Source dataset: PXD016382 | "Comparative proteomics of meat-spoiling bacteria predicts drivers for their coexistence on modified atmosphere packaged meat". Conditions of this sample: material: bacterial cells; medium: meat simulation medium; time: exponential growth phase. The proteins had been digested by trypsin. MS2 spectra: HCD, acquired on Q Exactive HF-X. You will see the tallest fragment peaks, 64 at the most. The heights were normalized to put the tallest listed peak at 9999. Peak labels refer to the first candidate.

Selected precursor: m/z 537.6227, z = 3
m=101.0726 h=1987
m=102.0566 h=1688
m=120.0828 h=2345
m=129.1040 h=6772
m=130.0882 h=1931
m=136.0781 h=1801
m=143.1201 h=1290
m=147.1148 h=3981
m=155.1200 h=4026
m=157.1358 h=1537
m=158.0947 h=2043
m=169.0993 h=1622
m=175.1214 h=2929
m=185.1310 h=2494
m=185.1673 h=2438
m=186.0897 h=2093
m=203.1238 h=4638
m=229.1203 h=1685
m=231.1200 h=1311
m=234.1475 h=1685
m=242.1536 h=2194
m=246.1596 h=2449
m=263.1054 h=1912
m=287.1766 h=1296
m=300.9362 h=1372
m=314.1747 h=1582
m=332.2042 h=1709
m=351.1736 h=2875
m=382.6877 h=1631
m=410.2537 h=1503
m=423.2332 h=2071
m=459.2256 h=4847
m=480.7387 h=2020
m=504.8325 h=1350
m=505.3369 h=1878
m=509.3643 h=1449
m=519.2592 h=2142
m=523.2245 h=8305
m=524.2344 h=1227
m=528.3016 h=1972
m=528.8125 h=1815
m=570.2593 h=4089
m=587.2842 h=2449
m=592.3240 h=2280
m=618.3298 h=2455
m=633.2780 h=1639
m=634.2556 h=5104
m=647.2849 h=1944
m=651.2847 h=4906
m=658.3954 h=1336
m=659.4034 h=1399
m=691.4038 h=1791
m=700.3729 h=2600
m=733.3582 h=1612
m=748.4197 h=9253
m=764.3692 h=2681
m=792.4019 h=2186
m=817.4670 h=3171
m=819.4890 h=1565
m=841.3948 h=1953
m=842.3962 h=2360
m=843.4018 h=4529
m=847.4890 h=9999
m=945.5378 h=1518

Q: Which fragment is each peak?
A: 147.1148 [y(1)]; 351.1736 [y(3)]; 523.2245 [y(5)]; 651.2847 [y(6)]; 764.3692 [y(7)]; 382.6877 [y(7)++]; 592.3240 [b(5)]; 691.4038 [b(6)]; 748.4197 [b(7)]; 847.4890 [b(8)]; 129.1040 [y(1)-H2O]; 130.0882 [y(1)-NH3]; 287.1766 [y(3)-CH4SO]; 459.2256 [y(5)-CH4SO]; 587.2842 [y(6)-CH4SO]; 633.2780 [y(6)-H2O]; 634.2556 [y(6)-NH3]; 700.3729 [y(7)-CH4SO]; 185.1673 [a(2)]; 819.4890 [a(8)]; 101.0726 [immonium Q]

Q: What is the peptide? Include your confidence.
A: VLQHNVGVIQGDGM(+15.99)K
Est. probability: 0.99

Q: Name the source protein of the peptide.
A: Nicotinamide phosphoribosyltransferase (KII88_01170, A0AB35FX74, Leuconostoc gelidum), residues 324 to 338; number of other genes with the same peptide: 3.

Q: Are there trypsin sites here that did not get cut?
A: Zero.

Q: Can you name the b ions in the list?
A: b5, b6, b7 and b8.

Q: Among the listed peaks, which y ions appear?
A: y1, y3, y5, y6 and y7.